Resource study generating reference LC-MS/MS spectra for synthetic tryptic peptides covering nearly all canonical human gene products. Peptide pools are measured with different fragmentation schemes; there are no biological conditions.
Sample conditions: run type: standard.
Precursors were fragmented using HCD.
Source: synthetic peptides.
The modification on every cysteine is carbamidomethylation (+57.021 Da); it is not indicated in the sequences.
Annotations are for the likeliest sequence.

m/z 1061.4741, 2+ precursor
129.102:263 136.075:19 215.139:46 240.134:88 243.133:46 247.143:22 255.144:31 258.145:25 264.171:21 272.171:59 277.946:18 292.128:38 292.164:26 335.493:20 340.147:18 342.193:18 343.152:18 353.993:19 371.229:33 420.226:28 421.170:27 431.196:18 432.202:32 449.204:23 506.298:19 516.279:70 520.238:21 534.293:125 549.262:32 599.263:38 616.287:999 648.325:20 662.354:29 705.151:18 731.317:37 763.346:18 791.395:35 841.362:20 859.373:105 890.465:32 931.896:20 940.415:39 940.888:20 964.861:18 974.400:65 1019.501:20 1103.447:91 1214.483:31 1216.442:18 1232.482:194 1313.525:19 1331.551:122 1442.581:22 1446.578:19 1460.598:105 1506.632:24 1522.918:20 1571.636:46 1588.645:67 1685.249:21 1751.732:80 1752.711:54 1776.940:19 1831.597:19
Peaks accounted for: 136.075 [Y immonium], 215.139 [a2], 240.134 [EK-H2O internal], 243.133 [b2], 255.144 [y2-NH3], 258.145 [EK internal], 264.171 [KY-CO internal], 272.171 [y2], 292.128 [YQ internal], 292.164 [KY internal], 371.229 [b3], 420.226 [KYQ internal], 421.170 [YQE internal], 432.202 [y3], 506.298 [a4], 516.279 [b4-H2O], 520.238 [YQEV internal], 534.293 [b4], 599.263 [y5-NH3], 616.287 [y5], 662.354 [b5], 731.317 [y6], 791.395 [b6], 841.362 [y7-H2O], 859.373 [y7], 890.465 [b7], 931.896 [y15-NH3++], 940.415 [y15++], 974.400 [y8], 1019.501 [b8], 1103.447 [y9], 1214.483 [y10-H2O], 1232.482 [y10], 1313.525 [y11-H2O], 1331.551 [y11], 1442.581 [y12-H2O], 1460.598 [y12], 1571.636 [y13-NH3], 1588.645 [y13], 1751.732 [y14]
Peptide: IEKYQEVEEDQDPSCPR, probability 99%
Mods: only the fixed ones
Theoretical neutral mass: 2120.9321 Da
Explained intensity: 80%
Backbone bonds with an ion: 13 of 16
Measured neutral mass: 2120.934 Da